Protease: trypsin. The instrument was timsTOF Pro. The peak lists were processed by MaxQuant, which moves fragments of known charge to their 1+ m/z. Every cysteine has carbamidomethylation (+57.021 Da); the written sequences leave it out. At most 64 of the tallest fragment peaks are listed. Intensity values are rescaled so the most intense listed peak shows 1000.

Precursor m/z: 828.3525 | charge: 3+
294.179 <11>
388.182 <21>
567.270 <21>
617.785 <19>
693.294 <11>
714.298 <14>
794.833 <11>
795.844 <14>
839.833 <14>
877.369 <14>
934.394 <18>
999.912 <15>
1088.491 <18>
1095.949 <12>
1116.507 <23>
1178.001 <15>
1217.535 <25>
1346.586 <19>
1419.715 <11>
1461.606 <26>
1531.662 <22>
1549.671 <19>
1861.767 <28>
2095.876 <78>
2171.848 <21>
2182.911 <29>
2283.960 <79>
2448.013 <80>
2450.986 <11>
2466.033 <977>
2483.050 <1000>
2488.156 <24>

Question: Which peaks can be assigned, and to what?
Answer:
  294.179 y2
  388.182 b4
  567.270 b10^2
  617.785 b11^2
  714.298 y5
  794.833 y13^2
  877.369 y6
  934.394 y7
  999.912 y16^2
  1116.507 b10-NH3
  1178.001 y20^2
  1217.535 b11-NH3
  1346.586 b12-NH3
  1461.606 b13-NH3
  1531.662 b14-H2O
  1549.671 b14
  1861.767 y15
  2095.876 y17
  2171.848 b19-H2O
  2182.911 y18
  2283.960 y19
  2483.050 precursor

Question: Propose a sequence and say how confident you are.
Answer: QATSPHWSTHTEDAGYCMEFK
Certainty: 99%

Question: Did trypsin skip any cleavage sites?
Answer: No, none.

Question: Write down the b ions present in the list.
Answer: b4, b10, b11 and b14.

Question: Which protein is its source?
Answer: Somatomedin-B and thrombospondin type-1 domain-containing protein (SBSPON, Q8IVN8), residues 153 to 173.

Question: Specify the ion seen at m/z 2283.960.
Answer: Peak m/z 2283.960 -> y19: the last 19 residues (TSPHWSTHTEDAGYCMEFK), charge 1+.